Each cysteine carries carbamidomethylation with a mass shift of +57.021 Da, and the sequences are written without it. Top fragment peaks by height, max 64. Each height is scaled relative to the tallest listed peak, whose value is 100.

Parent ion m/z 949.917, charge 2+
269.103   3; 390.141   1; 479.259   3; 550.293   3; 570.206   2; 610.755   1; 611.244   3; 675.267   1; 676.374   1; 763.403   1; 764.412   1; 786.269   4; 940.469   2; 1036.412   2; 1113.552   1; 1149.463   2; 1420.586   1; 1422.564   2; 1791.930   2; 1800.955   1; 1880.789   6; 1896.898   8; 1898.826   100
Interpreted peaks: 479.259 = y4 | 550.293 = y5 | 1113.552 = y10 | 269.103 = b2 | 570.206 = b5 | 786.269 = b7 | 1149.463 = b10 | 610.755 = b11++ | 675.267 = b12++ | 1420.586 = b13 | 1898.826 = parent
Leading candidate: HMN(deam)ADTDYSIAEAAFNK, probability 0.85
Molecular formula: C81H119N21O30S
Intensity explained: 80%
Protein match: Maltose/maltodextrin-binding periplasmic protein (malE, P0AEX9)
Residues: 229-245
Taxon: Escherichia coli
Neutral mass: 1897.819 Da
Order not fixed by the main ion series: H1-M2, N3-D5, T6-D7, Y8-I10, A14-K17

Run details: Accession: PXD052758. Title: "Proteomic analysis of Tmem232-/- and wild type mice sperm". Material from Mus musculus was analysed. Sample conditions: material: sperm from caudal epididymis; time: 8 weeks old; multiplexed genotypes: Tmem232 knockout and wild type. Digestion was done with trypsin. The data come from timsTOF Pro. Peaks come from MaxQuant's processed lists, in which most multiply charged fragments are given as 1+.